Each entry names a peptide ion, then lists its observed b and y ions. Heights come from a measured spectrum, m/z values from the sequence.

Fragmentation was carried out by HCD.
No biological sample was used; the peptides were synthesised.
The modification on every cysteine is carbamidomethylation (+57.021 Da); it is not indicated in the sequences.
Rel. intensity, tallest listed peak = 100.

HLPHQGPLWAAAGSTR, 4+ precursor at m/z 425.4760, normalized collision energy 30
[175.119, 15] y1 | [243.135, 1] b4²⁺ | [246.132, 4] y5²⁺ | [251.150, 44] b2 | [276.167, 4] y2
[307.164, 2] b5²⁺ | [317.169, 1] y7²⁺ | [335.675, 31] b6²⁺ | [356.191, 4] b9³⁺ | [363.199, 14] y3
[384.201, 21] b7²⁺ | [420.220, 100] y4 | [440.743, 59] b8²⁺ | [475.246, 11] b14³⁺ | [485.262, 8] b4
[491.257, 87] y5 | [533.783, 33] b9²⁺ | [562.294, 48] y6 | [569.301, 29] b10²⁺ | [604.820, 6] b11²⁺
[613.320, 5] b5 | [633.331, 19] y7 | [670.342, 8] b6 | [880.479, 12] b8

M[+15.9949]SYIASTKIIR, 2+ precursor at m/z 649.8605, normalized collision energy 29
[175.119, 18] y1 | [235.075, 40] b2 | [288.203, 4] y2 | [398.138, 49] b3 | [451.295, 6] y8²⁺
[511.222, 7] b4 | [529.382, 4] y4 | [532.827, 18] y9²⁺ | [630.430, 15] y5 | [717.462, 39] y6
[788.499, 100] y7 | [901.583, 65] y8 | [1064.646, 24] y9 | [1151.678, 7] y10

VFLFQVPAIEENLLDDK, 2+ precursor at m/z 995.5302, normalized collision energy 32
[147.113, 2] y1 | [247.144, 78] b2 | [262.140, 6] y2 | [360.228, 48] b3 | [377.167, 8] y3
[490.251, 8] y4 | [507.297, 10] b4 | [603.335, 7] y5 | [628.822, 5] y11²⁺ | [635.355, 18] b5
[678.356, 1] y12²⁺ | [717.378, 14] y6 | [734.424, 8] b6 | [831.476, 1] b7 | [846.420, 9] y7
[902.513, 1] b8 | [975.463, 10] y8 | [1088.547, 5] y9 | [1159.584, 4] y10 | [1256.637, 100] y11
[1355.705, 14] y12 | [1483.764, 4] y13 | [1630.832, 4] y14 | [1743.916, 1] y15

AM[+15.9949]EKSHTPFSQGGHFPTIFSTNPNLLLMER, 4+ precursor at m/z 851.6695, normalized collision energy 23
[175.119, 7] y1 | [219.080, 2] b2 | [304.162, 7] y2 | [348.122, 1] b3 | [387.731, 2] y6²⁺
[401.182, 2] b7²⁺ | [435.202, 18] y3 | [476.217, 1] b4 | [493.279, 100] y8²⁺ | [523.242, 3] b9²⁺
[548.286, 32] y4 | [550.300, 15] y9²⁺ | [553.584, 2] b15³⁺ | [566.758, 2] b10²⁺ | [600.824, 2] y10²⁺
[619.618, 7] b17³⁺ | [644.340, 4] y11²⁺ | [657.312, 15] b18³⁺ | [661.370, 36] y5 | [700.308, 3] b6
[706.335, 20] b19³⁺ | [717.874, 5] y12²⁺ | [735.346, 18] b20³⁺ | [756.338, 4] b14²⁺ | [774.454, 13] y6
[801.356, 48] b7 | [807.043, 26] b22³⁺ | [829.873, 15] b15²⁺ | [839.394, 11] b23³⁺ | [877.408, 8] b24³⁺
[878.399, 5] b16²⁺ | [888.497, 13] y7 | [915.103, 11] b25³⁺ | [928.923, 6] b17²⁺ | [952.797, 4] b26³⁺
[985.550, 97] y8 | [1045.477, 3] b9 | [1058.999, 21] b19²⁺ | [1099.593, 17] y9 | [1102.515, 10] b20²⁺
[1153.039, 6] b21²⁺ | [1200.641, 5] y10 | [1210.060, 29] b22²⁺ | [1287.673, 6] y11

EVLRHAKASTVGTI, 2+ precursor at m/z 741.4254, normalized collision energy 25
[490.287, 8] y5 | [498.303, 9] b4 | [547.309, 19] b10²⁺ | [596.844, 100] b11²⁺ | [625.354, 35] b12²⁺
[635.362, 8] b5 | [648.356, 7] y7 | [675.878, 82] b13²⁺ | [706.399, 12] b6 | [776.451, 15] y8
[834.494, 20] b7 | [905.532, 10] b8 | [992.564, 7] b9

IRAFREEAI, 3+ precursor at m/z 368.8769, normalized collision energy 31
[132.102, 15] y1 | [203.139, 2] y2 | [270.192, 2] b2 | [322.703, 9] b5²⁺ | [387.224, 14] b6²⁺
[451.746, 100] b7²⁺ | [487.264, 15] b8²⁺ | [496.270, 3] y8²⁺ | [902.484, 2] b7

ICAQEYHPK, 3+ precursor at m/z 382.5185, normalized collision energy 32
[147.113, 28] y1 | [244.166, 100] y2 | [274.122, 6] b2 | [381.224, 10] y3 | [436.717, 3] y7²⁺
[544.288, 6] y4 | [673.330, 13] y5 | [801.389, 11] y6 | [872.426, 5] y7

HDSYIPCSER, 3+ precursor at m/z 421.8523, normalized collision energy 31
[175.119, 26] y1 | [253.093, 11] b2 | [304.162, 2] y2 | [324.642, 37] y5²⁺ | [340.125, 15] b3
[391.194, 22] y3 | [503.188, 69] b4 | [551.224, 51] y4 | [616.273, 16] b5 | [648.277, 100] y5